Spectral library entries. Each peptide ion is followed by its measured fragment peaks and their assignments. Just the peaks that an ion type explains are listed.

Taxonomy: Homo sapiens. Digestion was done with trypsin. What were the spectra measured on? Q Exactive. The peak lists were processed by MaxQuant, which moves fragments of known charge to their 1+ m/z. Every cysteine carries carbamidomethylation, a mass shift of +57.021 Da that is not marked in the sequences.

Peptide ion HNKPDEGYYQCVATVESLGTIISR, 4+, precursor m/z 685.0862
201.1230	12	internal-TV
213.0867	8	internal-PD
229.1193	3	internal-VE
232.1116	4	internal-CV-CO
252.1089	4	b2
260.1062	4	internal-CV
262.1509	9	y2
292.1293	9	internal-YQ
375.2363	12	y3
464.8555	7	b11+++
471.2086	7	b8++
488.3226	11	y4
589.3646	10	y5
608.2563	3	b10-NH3++
628.3787	7	y6-H2O
646.3884	100	y6
759.4713	13	y7
828.4936	3	y8-H2O
846.5056	31	y8
957.5292	3	y9-H2O
975.5464	37	y9
1074.6176	8	y10
1104.4745	15	b9
1175.6698	7	y11
1232.5326	11	b10
1246.7062	3	y12
1369.1700	19	p++
1392.5621	36	b11
1491.6342	14	b12
1562.6639	19	b13
1645.7029	36	b14-H2O
1663.7159	11	b14
1960.8555	7	b17-H2O
Estimated confidence: 0.99

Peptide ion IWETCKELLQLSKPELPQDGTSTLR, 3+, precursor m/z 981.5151
216.1337	14	internal-SK
227.1019	7	internal-PE
242.1493	4	internal-LQ
272.1753	14	a2
300.1699	18	b2
316.1279	2	internal-WE
329.2176	2	internal-LSK
340.1850	5	internal-PEL
355.2310	2	internal-LLQ
429.2120	7	b3
468.2809	2	internal-KPEL
487.7463	4	y9++
544.2887	3	y10++
634.3513	23	y6
749.3741	2	y7
818.3874	2	b6
838.7815	2	y22+++
877.4481	1	y8
885.4717	2	y16++
943.8124	5	y24+++
947.4241	5	b7
974.4880	53	y9
975.8345	5	p-NH3+++
998.5540	3	y18++
1060.5146	9	b8
1087.5696	9	y10
1173.5916	9	b9
1207.1500	3	y21++
1216.6066	3	y11
1284.6304	2	b10-NH3
1295.6490	2	y12-H2O
1301.6564	9	b10
1313.6689	100	y12
1322.2030	6	y23++
1414.7291	8	b11
1441.7585	9	y13
1501.7646	4	b12
1528.8004	8	y14
1629.8575	3	b13
1641.8534	3	y15
1883.0182	5	y17
2125.1440	6	y19
2253.2317	5	y20
Estimated confidence: 0.99

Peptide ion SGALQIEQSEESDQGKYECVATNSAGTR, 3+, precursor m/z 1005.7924
214.1548	6	internal-LQ-CO
216.0979	100	b3
242.1501	32	internal-LQ
244.0933	4	internal-DQ
301.1873	28	a4
313.1873	6	internal-ALQ
329.1819	42	b4
333.1876	7	y3
371.1919	6	internal-QIE
404.2249	3	y4
440.2151	23	b5-NH3
457.2389	32	b5
491.2597	5	y5
570.3276	4	b6
605.3039	7	y6
699.3589	3	b7
706.3516	20	y7
777.3854	47	y8
812.8848	4	y15-NH3++
827.4205	4	b8
876.4527	7	y9
878.9022	5	y16++
986.9548	9	y18++
1036.4872	26	y10
1042.9504	4	y19-NH3++
1051.4662	6	y19++
1051.9591	11	y19++ M+1
1094.9823	39	y20++
1165.5308	29	y11
1223.5421	26	y22++
1280.0779	63	y23++
1328.5918	41	y12
1335.5809	32	y24-NH3++
1513.6963	7	y14
1641.7670	16	y15
1843.8237	11	y17
2299.9800	46	y21-NH3
2317.0125	35	y21
2428.0288	53	y22-H2O
2446.0417	88	y22
2687.1904	46	y24
Estimated confidence: 0.99

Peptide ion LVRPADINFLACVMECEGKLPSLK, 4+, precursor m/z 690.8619
204.0801	5	internal-AC-CO
232.0751	22	internal-AC
232.1107	22	internal-CV-CO
234.1226	5	internal-NF-CO
260.1056	12	internal-CV
260.1960	7	y2
261.0883	2	internal-ME
262.1182	4	internal-NF
290.0793	5	internal-EC
298.1752	2	internal-LPS
331.1431	15	internal-ACV
345.1585	8	internal-LAC
347.2285	7	y3
369.2590	6	b3
375.2007	2	internal-INF
391.1472	4	internal-CVM
426.2686	4	y4-H2O
444.2807	54	y4
475.1936	2	internal-CEGK
557.3655	12	y5
652.3768	70	b6
742.4821	16	y7
765.4594	28	b7
851.5078	4	a8
871.5275	6	y8
879.5031	100	b8
998.5718	3	a9
1009.5438	4	b9-NH3
1026.5730	76	b9
1031.5533	24	y9
1139.6589	4	b10
1142.5887	5	y10-H2O
1160.6011	24	y10
1291.6373	64	y11
1390.7087	29	y12
1550.7346	41	y13
1621.7729	66	y14
1734.8517	20	y15
Estimated confidence: 0.99